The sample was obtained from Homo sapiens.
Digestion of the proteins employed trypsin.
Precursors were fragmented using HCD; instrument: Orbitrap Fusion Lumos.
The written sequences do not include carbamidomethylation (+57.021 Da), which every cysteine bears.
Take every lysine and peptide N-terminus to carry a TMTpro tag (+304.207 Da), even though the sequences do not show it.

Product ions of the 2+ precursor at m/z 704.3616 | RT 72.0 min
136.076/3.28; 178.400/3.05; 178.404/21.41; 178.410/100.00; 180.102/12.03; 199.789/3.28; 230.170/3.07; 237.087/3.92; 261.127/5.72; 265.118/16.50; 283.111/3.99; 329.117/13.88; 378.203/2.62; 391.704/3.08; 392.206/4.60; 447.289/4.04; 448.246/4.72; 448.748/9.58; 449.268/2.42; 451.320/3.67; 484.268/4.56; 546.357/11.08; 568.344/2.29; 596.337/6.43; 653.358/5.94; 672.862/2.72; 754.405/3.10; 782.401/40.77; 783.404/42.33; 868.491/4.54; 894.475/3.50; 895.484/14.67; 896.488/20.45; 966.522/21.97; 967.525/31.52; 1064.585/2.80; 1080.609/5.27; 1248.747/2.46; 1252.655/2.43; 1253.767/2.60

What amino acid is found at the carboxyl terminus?
Residue: tyrosine (Y).

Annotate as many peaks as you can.
y(2)+ at 329.117; b(2)+ at 449.268; b(3)+ at 596.337; b(4)+ at 653.358; b(5)+ at 782.401; b(6)+ at 895.484; b(7)+ at 966.522; y(2)-CH4SO+ at 265.118; y(3)-CH4SO+ at 378.203; a(3)+ at 568.344; a(5)+ at 754.405; imm. Y at 136.076

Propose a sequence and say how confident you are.
  GSFGELALM[Oxidation]Y (0.99)